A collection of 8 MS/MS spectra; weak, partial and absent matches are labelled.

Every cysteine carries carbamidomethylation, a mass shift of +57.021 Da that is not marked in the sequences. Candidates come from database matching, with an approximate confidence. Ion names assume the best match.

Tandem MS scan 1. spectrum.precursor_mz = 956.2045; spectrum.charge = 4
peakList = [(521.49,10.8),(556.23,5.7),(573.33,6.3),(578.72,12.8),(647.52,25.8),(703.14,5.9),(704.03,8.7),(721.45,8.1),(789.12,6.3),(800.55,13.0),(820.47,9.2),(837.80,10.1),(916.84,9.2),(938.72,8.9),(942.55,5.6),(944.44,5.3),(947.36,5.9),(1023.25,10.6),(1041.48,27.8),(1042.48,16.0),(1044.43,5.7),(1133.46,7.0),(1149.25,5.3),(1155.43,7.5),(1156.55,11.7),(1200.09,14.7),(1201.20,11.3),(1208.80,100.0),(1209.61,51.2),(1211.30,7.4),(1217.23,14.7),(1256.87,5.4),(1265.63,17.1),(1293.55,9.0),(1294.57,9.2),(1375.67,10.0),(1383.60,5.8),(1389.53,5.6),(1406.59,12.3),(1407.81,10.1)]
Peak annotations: 944.44 y7 | 1041.48 y8 | 521.49 y8 2+ | 1155.43 y9 | 1208.80 y20 2+ | 721.45 b6 | 820.47 b7 | 1293.55 b11 | 647.52 b11 2+ | 1406.59 b12 | 704.03 b12 2+ | 916.84 b16 2+ | 556.23 b5-H2O | 1389.53 b12-NH3 | 1042.48 y8 13C
ID: ETITEFVCQNALPNQSTYELTNLNPNTYYEVR (low)

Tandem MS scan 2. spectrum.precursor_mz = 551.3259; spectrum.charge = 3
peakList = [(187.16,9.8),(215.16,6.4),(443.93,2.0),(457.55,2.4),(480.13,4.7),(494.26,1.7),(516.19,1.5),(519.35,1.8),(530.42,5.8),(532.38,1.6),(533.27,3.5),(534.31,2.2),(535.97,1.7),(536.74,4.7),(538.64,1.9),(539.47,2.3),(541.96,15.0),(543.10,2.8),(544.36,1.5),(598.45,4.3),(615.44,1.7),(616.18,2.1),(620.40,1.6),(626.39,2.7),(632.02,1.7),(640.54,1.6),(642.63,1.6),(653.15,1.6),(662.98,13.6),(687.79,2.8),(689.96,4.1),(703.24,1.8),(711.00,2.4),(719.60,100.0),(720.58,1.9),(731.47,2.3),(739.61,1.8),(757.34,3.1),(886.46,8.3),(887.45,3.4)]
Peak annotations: 541.96 y10 2+ | 598.45 y11 2+ | 662.98 y12 2+ | 719.60 y13 2+ | 480.13 y13 3+ | 215.16 b2 | 530.42 y5-NH3 | 626.39 y6-H2O | 187.16 a2
ID: TILEIPNVKPSDVVK (high)
Modified residues: none
Molecular formula: C75H130N18O23

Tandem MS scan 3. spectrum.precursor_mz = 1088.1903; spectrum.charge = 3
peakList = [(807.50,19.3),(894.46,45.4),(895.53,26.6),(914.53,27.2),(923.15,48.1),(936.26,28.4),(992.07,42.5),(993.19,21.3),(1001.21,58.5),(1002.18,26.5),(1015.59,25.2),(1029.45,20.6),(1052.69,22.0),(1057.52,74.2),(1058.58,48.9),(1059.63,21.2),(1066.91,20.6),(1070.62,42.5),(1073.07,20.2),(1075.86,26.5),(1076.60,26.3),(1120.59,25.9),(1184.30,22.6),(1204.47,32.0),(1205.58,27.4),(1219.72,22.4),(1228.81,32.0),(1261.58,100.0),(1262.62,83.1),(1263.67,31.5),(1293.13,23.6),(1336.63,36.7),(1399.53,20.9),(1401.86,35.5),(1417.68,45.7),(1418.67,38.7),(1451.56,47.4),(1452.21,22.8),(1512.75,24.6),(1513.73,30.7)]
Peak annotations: nothing assigned
ID: unassigned

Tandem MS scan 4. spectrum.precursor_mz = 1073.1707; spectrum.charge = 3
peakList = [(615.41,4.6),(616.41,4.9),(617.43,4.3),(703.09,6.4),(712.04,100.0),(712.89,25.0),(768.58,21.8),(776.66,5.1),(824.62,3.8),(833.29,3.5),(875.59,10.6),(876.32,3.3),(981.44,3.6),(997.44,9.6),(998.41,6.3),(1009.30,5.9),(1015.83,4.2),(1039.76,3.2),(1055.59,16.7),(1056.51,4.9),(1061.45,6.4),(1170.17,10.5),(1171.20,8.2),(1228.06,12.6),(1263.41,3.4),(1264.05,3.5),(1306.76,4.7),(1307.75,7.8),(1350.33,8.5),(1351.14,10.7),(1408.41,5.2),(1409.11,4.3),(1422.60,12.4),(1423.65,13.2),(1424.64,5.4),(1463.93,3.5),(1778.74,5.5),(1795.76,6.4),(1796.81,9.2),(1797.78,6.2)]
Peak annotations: nothing assigned
ID: none found

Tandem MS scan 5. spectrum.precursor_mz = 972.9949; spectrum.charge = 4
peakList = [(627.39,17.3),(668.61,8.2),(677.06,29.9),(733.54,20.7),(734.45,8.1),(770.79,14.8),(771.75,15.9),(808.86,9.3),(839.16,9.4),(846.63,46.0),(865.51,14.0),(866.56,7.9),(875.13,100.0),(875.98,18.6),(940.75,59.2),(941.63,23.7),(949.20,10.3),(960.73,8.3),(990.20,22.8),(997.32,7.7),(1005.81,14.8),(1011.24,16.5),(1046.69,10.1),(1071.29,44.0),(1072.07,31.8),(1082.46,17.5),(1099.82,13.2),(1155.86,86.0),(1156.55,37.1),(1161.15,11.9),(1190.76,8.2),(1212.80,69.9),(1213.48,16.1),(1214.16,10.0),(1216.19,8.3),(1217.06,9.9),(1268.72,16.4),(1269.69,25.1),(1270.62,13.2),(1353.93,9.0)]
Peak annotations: nothing assigned
ID: unassigned

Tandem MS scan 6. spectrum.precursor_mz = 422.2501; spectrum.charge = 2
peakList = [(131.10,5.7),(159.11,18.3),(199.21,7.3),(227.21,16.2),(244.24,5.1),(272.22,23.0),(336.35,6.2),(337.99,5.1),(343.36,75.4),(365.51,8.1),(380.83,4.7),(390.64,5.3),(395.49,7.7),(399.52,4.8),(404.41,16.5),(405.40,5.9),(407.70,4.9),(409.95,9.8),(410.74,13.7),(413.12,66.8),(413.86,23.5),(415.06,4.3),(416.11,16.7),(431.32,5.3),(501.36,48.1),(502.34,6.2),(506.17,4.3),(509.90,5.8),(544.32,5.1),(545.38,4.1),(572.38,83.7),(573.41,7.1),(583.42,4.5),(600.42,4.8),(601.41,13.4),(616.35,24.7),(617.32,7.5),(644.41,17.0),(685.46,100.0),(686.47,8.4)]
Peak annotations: 404.41 y4 | 501.36 y5 | 572.38 y6 | 685.46 y7 | 159.11 b2 | 272.22 b3 | 131.10 a2 | 244.24 a3 | 343.36 y7 2+ or b4 | 413.12 prec-H2O 2+ | 405.40 y4 13C | 502.34 y5 13C | 573.41 y6 13C | 686.47 y7 13C
ID: SAIAPASVK (moderate)

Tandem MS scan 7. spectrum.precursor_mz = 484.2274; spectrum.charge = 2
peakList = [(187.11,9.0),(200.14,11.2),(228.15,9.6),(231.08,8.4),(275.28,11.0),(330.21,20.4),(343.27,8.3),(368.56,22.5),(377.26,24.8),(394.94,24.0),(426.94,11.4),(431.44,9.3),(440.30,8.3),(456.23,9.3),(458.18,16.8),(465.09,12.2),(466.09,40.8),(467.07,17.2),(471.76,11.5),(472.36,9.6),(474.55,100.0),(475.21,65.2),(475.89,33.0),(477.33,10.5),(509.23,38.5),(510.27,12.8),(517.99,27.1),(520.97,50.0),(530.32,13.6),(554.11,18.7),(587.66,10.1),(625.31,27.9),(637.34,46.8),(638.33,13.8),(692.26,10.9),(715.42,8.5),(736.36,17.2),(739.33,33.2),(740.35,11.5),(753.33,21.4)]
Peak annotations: 554.11 y4 | 625.31 y5 | 753.33 y6 | 377.26 y6 2+ | 426.94 y7 2+ | 343.27 b3 | 187.11 a2 | 475.21 prec-H2O 2+
ID: DVQASYER (high)
Modified residues: none
Molecular formula: C40H62N12O16

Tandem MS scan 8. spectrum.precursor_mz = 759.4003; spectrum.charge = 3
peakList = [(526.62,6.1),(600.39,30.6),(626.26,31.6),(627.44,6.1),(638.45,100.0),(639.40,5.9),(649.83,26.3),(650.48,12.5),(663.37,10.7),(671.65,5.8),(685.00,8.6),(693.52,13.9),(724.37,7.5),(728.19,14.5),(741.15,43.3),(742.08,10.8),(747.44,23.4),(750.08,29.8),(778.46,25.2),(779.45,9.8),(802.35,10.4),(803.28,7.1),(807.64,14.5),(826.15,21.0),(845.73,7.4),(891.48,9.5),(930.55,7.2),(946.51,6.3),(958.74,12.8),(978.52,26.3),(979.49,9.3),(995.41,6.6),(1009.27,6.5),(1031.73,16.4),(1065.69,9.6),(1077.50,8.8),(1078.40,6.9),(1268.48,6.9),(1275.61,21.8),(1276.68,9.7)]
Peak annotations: nothing assigned
ID: no reliable match

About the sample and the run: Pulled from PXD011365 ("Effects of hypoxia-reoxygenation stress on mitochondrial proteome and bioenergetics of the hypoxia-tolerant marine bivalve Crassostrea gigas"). Taxonomy: Magallana gigas. Proteins were subjected to digestion with trypsin. Low-resolution MS/MS; allow 0.5 m/z on fragment masses.